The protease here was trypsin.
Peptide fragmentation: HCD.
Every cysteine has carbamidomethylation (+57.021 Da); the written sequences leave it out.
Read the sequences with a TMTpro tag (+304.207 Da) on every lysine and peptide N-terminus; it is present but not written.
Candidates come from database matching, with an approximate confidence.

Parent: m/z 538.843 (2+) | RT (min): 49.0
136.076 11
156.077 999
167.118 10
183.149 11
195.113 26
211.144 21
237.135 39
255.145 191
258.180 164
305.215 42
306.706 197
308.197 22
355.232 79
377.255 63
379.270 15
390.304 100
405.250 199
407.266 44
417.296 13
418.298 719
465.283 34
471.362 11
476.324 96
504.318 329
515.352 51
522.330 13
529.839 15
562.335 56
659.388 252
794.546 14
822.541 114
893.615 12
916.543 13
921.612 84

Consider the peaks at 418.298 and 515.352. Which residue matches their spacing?
Measured gap 97.054 versus residue mass 97.053: a match to proline (P).

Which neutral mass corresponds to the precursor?
Subtract 1.00728 from the m/z and multiply the result by 2: 1075.671 Da.

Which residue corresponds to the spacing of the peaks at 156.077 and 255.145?
The distance between the peaks is 99.068, which fits the residue mass of valine (V), 99.068.

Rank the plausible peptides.
IPPPLVH - 98%

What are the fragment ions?
y1 = 156.077; int PP-CO = 167.118; int PL-CO = 183.149; int PP = 195.113; int PL = 211.144; y2-H2O = 237.135; y2 = 255.145; tag ion = 305.215; int PPL = 308.197; a1 = 390.304; int PPPL = 405.250; int PPLV = 407.266; b1 = 418.298; y4 = 465.283; int PPPLV = 504.318; b2 = 515.352; parent-H2O++ = 529.839; y5 = 562.335; y6 = 659.388; a5 = 794.546; b5 = 822.541; a6 = 893.615; b6 = 921.612